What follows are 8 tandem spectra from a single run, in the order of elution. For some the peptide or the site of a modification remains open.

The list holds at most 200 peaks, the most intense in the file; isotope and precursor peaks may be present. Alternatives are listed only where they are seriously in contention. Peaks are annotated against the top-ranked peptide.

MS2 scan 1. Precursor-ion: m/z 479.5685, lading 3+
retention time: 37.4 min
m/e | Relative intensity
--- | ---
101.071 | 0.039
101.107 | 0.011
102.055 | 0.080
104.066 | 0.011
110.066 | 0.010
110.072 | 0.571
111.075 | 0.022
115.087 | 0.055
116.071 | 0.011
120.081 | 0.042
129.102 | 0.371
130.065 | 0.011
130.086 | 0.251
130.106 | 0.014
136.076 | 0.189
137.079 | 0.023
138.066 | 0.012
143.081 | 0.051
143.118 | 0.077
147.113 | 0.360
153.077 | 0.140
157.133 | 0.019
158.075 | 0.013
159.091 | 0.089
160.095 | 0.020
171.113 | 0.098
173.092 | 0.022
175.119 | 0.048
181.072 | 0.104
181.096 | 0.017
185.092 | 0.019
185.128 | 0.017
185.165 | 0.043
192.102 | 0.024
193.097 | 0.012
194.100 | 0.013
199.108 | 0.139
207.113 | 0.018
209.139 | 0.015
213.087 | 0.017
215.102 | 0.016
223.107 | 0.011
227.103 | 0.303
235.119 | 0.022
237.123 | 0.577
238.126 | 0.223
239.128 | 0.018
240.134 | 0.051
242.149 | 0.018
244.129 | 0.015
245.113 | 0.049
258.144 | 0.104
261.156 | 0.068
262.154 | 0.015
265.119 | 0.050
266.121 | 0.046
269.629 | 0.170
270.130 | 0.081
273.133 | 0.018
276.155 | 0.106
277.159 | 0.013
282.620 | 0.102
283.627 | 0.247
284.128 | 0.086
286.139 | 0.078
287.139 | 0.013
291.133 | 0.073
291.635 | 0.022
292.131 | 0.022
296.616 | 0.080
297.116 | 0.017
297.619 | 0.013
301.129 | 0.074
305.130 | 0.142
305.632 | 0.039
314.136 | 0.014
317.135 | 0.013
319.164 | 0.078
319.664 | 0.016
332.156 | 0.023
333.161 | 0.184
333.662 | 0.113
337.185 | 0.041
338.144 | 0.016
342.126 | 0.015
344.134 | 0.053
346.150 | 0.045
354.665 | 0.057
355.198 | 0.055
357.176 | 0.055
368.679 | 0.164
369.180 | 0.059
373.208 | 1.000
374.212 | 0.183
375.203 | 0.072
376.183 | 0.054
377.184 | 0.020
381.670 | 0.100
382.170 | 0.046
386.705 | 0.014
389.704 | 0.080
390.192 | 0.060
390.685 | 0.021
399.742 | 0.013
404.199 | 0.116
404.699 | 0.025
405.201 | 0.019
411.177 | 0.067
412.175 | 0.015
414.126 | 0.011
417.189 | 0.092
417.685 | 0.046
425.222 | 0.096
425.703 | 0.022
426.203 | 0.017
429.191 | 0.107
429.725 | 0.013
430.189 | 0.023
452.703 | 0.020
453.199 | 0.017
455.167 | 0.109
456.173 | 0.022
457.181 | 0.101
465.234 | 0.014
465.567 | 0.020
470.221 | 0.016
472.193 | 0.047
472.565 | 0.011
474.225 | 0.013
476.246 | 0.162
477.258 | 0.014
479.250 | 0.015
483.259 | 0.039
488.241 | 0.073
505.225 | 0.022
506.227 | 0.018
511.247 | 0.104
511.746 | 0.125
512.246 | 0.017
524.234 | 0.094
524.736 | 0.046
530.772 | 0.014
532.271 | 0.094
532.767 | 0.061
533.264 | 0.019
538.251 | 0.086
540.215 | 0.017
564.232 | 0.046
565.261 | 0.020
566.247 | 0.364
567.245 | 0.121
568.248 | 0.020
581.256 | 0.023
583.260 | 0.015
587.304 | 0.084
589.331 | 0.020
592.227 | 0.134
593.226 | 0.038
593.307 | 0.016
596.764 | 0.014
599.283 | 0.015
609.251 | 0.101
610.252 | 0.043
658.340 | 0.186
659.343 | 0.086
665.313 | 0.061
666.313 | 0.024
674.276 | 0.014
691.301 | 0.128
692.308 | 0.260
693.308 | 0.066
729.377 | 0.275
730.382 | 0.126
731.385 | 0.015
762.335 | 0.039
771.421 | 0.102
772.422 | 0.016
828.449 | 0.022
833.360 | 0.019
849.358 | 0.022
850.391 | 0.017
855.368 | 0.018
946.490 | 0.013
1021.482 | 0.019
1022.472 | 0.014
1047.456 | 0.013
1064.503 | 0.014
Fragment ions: Q immonium 101.071; K immonium 101.107; E immonium 102.055; H immonium 110.072; H immonium 13C 111.075; internal AA-CO 115.087; y1-H2O 129.102; y1-NH3 130.086; y1-H2O 13C 130.106; Y immonium 136.076; Y immonium 13C 137.079; internal AA 143.081; internal VA-CO 143.118; y1 147.113; a1 153.077; internal VA 171.113; b1 181.072; internal DP-CO 185.092; internal PE-CO 199.108; internal DP 213.087; internal VD 215.102; internal PE 227.103; internal VAA 242.149; y2-H2O 258.144; y2 276.155; y2 13C 277.159; internal AVD 286.139; internal YQ 292.131; b4-NH3++ 296.616; b4-NH3++ 13C 297.116; b4-NH3++ 13C2 297.619; b4++ 305.130; b4++ 13C 305.632; b2 344.134; b5-NH3++ 346.150; b5++ 354.665; y3-H2O 355.198; internal AAVD 357.176; y3 373.208; y3 13C 374.212; b6-NH3++ 381.670; b6-NH3++ 13C 382.170; b7-NH3++ 417.189; b7++ 425.703; b7++ 13C 426.203; internal YQH 429.191; b3-NH3 455.167; b3-NH3 13C 456.173; y4-H2O 470.221; b3 472.193; y9++ 483.259; y4 488.241; b9-NH3++ 524.234; b9-NH3++ 13C 524.736; a4 581.256; y5 587.304; b4-NH3 592.227; b4-NH3 13C 593.226; b4 609.251; b4 13C 610.252; y6 658.340; y6 13C 659.343; b5-NH3 691.301; y7 729.377; y7 13C 730.382; y7 13C2 731.385; b6-NH3 762.335; y8 828.449; b7-NH3 833.360; b7 850.391; b9-NH3 1047.456; b9 1064.503
Assignment: (carb)-HYQHVAAVDPEK
Posterior probability: 0.80
Alternatives: none found

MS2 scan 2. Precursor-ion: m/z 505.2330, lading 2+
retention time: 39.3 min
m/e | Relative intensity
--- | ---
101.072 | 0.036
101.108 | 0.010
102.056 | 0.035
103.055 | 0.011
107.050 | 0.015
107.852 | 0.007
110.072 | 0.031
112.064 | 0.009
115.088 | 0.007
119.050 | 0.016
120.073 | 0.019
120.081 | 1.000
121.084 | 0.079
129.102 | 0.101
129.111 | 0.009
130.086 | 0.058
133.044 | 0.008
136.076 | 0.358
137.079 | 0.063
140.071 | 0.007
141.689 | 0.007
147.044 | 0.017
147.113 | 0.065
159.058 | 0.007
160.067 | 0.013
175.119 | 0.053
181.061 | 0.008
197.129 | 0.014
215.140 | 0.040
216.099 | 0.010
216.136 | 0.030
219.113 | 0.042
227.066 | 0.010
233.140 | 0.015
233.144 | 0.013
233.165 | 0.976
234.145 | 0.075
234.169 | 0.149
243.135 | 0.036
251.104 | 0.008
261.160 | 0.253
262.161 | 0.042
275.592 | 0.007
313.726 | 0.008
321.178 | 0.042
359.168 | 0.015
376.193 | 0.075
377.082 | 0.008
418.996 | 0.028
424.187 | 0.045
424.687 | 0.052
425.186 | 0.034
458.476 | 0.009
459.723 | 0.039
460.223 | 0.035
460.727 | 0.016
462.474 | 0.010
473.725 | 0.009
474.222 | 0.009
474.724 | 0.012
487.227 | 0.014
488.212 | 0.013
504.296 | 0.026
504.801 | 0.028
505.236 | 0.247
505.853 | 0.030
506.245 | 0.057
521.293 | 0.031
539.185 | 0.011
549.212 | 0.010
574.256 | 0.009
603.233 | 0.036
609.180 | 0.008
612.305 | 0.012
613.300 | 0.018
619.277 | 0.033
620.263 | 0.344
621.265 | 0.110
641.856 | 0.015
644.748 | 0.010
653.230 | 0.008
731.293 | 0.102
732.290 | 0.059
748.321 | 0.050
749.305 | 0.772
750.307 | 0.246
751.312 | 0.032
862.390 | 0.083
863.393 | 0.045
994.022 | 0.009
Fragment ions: E immonium 102.056; F immonium 120.081; F immonium 13C 121.084; y1 175.119; internal LE-CO 215.140; a2 233.165; a2 13C 234.169; internal LE 243.135; b2 261.160; b2 13C 262.161; y3-NH3 359.168; y3 376.193; y4-H2O 487.227; parent++ 505.236; y5-NH3 603.233; y5 620.263; y5 13C 621.265; b6-NH3 731.293; b6-NH3 13C 732.290; b6 748.321; y6 749.305; y6 13C 750.307; y6 13C2 751.312; y7 862.390; y7 13C 863.393
Assignment: FLEN(deam)ENSR
Posterior probability: 0.99
Alternatives: none found
Modifications: deamidation on N4; Formula: C42H64N12O17; Explained intensity: 73%

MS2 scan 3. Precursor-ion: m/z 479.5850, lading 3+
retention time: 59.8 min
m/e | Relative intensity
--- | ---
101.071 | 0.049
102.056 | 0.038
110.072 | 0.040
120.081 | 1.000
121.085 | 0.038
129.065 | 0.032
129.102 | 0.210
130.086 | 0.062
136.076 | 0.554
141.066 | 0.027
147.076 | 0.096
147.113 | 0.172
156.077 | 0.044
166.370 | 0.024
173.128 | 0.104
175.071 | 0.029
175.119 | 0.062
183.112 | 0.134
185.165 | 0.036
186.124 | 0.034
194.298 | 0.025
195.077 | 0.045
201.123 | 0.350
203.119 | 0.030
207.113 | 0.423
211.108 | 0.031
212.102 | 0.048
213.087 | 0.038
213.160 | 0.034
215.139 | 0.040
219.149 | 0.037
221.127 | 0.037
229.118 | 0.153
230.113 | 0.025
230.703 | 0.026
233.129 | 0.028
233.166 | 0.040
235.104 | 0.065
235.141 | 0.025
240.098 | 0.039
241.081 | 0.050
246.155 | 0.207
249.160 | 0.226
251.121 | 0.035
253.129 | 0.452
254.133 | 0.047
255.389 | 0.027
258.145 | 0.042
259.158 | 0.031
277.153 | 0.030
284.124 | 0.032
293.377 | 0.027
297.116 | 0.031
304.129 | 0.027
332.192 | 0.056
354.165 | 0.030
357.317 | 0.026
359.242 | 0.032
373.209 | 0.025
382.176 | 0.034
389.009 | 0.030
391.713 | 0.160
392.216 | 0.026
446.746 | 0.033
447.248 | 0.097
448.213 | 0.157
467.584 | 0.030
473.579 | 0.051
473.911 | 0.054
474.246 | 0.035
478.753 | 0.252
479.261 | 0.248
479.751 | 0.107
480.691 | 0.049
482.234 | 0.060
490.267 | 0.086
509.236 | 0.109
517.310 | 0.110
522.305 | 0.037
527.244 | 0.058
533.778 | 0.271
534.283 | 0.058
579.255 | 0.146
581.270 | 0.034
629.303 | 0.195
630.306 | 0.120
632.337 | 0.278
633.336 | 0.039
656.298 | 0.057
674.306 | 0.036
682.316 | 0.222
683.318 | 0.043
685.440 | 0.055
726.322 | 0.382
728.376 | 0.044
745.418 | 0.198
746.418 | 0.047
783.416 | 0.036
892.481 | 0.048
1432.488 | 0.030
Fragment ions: a1 101.071; E immonium 102.056; F immonium 120.081; F immonium 13C 121.085; y1-H2O 129.102; y1-NH3 130.086; y1 147.113; a2 230.113; b2-H2O 240.098; b2-NH3 241.081; y2-NH3 258.145; y4++ 259.158; y3 332.192; b3-NH3 354.165; y6++ 373.209; y7++ 446.746; parent-H2O+++ 473.579; parent-NH3+++ 473.911; parent-NH3+++ 13C 474.246; y8++ 490.267; y4 517.310; b5-H2O 527.244; y9++ 533.778; y9++ 13C 534.283; y5 632.337; y5 13C 633.336; b6-H2O 674.306; y6 745.418; y6 13C 746.418; y7 892.481
Assignment: QELSSFIDK(cam)GQK
Posterior probability: 0.75
Alternatives: none found

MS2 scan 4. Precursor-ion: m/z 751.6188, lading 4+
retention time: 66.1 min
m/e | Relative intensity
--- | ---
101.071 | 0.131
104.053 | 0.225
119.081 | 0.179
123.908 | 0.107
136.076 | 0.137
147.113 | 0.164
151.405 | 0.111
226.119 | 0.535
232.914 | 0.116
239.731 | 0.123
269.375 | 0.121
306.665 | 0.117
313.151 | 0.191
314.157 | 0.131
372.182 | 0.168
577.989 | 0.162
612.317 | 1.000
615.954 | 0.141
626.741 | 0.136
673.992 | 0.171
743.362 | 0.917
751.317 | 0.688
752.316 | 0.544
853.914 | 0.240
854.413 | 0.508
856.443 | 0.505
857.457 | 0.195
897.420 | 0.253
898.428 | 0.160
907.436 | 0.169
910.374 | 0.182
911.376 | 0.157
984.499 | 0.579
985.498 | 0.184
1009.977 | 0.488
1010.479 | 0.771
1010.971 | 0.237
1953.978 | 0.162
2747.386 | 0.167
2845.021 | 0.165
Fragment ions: Q immonium 101.071; M immonium 104.053; Y immonium 136.076; y1 147.113; internal QP 226.119; b5++ 306.665; internal PQS 313.151; b6++ 372.182; b5 612.317; b6 743.362; y16++ 853.914; y16++ 13C 854.413; b7 856.443; y17++ 897.420; y8 910.374; y8 13C 911.376; b8 984.499; b8 13C 985.498; y19++ 1009.977; y19++ 13C 1010.479
Assignment: RQAQQMIQPQSPVAVSQSKPGC(cam)YDNGK at M+1
Posterior probability: 0.90
Alternatives: none found
Modifications: carbamidomethylation on C22; Formula: C125H204N40O42S2; Explained intensity: 65%; Protein's organism: Macaca mulatta

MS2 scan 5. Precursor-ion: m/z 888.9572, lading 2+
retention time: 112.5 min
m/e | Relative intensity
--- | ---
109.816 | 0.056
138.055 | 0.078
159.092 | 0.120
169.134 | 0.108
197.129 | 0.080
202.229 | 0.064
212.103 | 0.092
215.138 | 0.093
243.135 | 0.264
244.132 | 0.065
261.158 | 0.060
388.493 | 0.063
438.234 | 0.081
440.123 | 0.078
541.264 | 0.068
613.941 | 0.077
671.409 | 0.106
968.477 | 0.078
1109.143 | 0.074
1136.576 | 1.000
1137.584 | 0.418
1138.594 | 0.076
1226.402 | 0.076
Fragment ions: internal PV-CO 169.134; internal PV 197.129; internal NP 212.103; a2 215.138; b2 243.135; b5 541.264; y11 1136.576; y11 13C 1137.584; y11 13C2 1138.594
Assignment: IESNPVPGGTYGALC(cam)IK at M+1
Posterior probability: 0.60
Alternatives: none found

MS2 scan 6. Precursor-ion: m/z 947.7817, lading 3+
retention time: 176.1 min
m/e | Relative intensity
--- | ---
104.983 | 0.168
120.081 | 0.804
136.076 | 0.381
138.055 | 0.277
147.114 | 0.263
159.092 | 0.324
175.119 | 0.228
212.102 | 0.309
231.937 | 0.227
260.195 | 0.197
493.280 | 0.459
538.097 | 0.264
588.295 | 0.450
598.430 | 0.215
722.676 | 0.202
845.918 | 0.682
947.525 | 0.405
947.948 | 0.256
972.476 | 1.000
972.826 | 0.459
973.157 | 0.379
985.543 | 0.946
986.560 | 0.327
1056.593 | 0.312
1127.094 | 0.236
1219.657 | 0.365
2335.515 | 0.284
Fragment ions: F immonium 120.081; Y immonium 136.076; y1 147.114; y2 260.195; y9++ 493.280; y9 985.543; y10 1056.593; y11 1219.657
Assignment: DQEDRDGDFSVNLEYAPTEGILDIK at M+2
Posterior probability: 0.55
Alternatives: none found

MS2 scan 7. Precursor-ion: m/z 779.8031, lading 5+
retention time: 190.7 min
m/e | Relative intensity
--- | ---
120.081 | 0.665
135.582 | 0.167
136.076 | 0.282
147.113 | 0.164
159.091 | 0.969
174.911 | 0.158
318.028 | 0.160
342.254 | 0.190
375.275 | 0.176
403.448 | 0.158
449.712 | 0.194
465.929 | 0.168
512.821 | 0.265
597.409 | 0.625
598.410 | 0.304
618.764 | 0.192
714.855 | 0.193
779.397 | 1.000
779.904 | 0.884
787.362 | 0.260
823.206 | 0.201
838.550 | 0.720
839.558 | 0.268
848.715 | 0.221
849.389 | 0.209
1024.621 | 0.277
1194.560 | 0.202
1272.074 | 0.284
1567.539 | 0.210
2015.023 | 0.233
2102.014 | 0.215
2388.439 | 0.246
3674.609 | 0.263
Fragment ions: F immonium 120.081; Y immonium 136.076; y1 147.113; W immonium 159.091; y8-NH3++ 449.712; b8++ 512.821; b5 597.409; b5 13C 598.410; y7 787.362; b7 838.550; b7 13C 839.558; b8 1024.621; y22++ 1272.074
Assignment: RILTILQWLTLPDSERPSVYAFYSEQPDFSGHK at M+1
Posterior probability: 0.60
Alternatives: none found

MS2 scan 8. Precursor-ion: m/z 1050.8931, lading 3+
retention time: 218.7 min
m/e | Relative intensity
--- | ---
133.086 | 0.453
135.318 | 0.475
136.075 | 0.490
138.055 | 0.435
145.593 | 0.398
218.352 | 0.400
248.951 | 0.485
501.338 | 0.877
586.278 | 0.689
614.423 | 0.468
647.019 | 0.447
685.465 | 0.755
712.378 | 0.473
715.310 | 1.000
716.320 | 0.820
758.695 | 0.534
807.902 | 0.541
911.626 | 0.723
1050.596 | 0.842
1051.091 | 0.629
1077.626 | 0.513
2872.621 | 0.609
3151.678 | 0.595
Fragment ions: Y immonium 136.075; y4 501.338; b4 586.278; y5 614.423; y6 685.465; b5 715.310; b5 13C 716.320; b13++ 807.902; y8 911.626
Assignment: NRWEEPGQQLYNVEATSYALLALLQLK at M+3
Posterior probability: 0.85
Alternatives: none found
Modifications: none; Formula: C143H223N37O43; Explained intensity: 47%

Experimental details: Sample from Macaca mulatta. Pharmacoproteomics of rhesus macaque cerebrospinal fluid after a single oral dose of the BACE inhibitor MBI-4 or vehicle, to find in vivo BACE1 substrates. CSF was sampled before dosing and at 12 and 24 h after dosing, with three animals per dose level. The enzyme used for digestion was trypsin. MS instrument: Q Exactive | fragmentation: HCD.